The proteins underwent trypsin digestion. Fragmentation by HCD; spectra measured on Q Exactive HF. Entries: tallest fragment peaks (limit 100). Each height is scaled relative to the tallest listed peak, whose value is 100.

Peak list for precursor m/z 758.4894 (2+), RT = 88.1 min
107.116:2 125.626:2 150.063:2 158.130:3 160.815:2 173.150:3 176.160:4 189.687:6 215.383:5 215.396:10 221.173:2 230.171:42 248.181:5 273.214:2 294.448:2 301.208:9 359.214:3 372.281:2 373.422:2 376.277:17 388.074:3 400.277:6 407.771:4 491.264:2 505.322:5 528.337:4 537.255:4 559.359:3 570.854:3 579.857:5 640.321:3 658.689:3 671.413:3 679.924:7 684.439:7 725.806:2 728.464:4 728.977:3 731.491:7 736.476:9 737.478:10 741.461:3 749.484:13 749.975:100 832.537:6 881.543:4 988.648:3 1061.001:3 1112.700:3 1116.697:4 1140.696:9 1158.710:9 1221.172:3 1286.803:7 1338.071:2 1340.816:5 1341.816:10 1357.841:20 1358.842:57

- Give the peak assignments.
  376.28 [y1 +K(tmt)]; 505.32 [y2 +E]; 731.49 [y4 +LL]; 832.54 [y5 +T]; 988.65 [y6 +R]; 1116.70 [y7 +Q]; 301.21 [b1 +(tmt)-A]; 400.28 [b2 +V]; 528.34 [b3 +Q]; 684.44 [b4 +R]; 1140.70 [b8]; 570.85 [b8++]; 407.77 [y5-H2O++]; 881.54 [b6-NH3]; 273.21 [a1]; 372.28 [a2]; 1112.70 [a8]; 749.48 [precursor-H2O++]; 749.98 [precursor-NH3++]; 230.17 [cleaved tag]

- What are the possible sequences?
  (tmt)-AVQRTLLEK(tmt)
Match confidence: 0.99

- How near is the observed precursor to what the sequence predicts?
  Calculation gives m/z 758.4848, hence an error of +6.1 ppm.

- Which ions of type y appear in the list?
  y1, y2, y4, y5, y6 and y7.

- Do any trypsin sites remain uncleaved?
  Yes, 1; the enzyme did not cut after R4.

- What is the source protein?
  CD99 antigen (CD99, P14209), residues 177 to 185.